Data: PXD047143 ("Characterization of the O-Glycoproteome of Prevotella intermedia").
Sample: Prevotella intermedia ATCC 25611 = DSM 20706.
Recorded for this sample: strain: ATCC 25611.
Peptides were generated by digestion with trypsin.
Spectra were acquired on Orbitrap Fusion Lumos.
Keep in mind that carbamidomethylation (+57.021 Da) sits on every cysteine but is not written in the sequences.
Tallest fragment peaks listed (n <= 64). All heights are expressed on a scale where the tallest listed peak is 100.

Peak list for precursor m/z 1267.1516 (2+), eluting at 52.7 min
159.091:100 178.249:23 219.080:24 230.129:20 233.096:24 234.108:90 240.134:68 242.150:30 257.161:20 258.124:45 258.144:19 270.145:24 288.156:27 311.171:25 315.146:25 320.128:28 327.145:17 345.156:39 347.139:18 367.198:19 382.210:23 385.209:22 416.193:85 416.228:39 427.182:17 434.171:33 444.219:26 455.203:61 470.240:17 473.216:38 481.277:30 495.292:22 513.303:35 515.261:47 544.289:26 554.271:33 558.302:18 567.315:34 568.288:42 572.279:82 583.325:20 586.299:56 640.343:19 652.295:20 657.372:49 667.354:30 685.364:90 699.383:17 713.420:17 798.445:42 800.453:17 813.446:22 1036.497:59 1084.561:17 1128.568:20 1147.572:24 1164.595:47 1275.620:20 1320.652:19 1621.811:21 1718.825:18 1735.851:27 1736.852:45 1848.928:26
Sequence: VSAWAGIINSELQKPTSVSLSMTN, probability 0.99
Mods: none | Molecular formula: C110H181N29O37S | Explained intensity: 72% | Bonds covered: 12 of 23 | Neutral mass: 2532.289 Da | Specificity: one end was not made by the enzyme | Residues whose order the peaks leave open: V1-A3, S10-E11, L12-Q13, P15-V18, S19-M22, T23-N24
Ions assigned: imm. W 159.09, internal SM 219.08, internal AW-CO 230.13, internal MT 233.10, y2 234.11, b3-H2O 240.13, internal LQ 242.15, internal QK 257.16, internal AW 258.12, b3 258.14, internal TSV-H2O 270.15, internal TSV 288.16, internal WAG 315.15, internal SMT 320.13, internal SAW-H2O 327.15, internal SAW 345.16, y3-H2O 347.14, internal PTSV 385.21, internal SAWA 416.19, a4 416.23, y4-H2O 434.17, b4 444.22, b5 515.26, a6 544.29, b6-H2O 554.27, b6 572.28, y6 652.30, a7 657.37, b7-H2O 667.35, b7 685.36, b8 798.45, y10 1036.50, b11 1128.57, y11-NH3 1147.57, y11 1164.60, y12-NH3 1275.62, y15 1621.81, y16-NH3 1718.83, y16 1735.85, y16 M+1 1736.85, y17 1848.93